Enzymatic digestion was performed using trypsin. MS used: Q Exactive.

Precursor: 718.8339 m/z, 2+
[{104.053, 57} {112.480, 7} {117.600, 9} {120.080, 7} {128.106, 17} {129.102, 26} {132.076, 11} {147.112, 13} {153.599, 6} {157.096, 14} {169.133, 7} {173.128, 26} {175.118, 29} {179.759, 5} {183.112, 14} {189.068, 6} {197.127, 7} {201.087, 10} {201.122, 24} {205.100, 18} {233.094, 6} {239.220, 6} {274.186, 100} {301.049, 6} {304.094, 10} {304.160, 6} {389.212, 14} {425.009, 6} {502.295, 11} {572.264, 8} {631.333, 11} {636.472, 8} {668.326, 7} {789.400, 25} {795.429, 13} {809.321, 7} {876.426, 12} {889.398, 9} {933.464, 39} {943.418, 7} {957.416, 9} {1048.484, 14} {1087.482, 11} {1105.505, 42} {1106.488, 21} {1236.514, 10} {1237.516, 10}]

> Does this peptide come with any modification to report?
Negative.

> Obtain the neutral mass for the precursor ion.
1435.653 Da, from (m/z − 1.00728) × 2.

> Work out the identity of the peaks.
175.118 = y1, 274.186 = y2, 389.212 = y3, 502.295 = y4, 631.333 = y5, 789.400 = y7, 933.464 = y9, 1048.484 = y10, 1105.505 = y11, 201.122 = b2, 183.112 = b2-H2O, 173.128 = a2, 189.068 = int MG, 205.100 = int TM-CO, 233.094 = int TM, 304.094 = int MGD, 104.053 = imm(M)

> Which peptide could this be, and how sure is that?
VTMGDGSGTELDVR
Est. probability: 0.99

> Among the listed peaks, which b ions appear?
b2.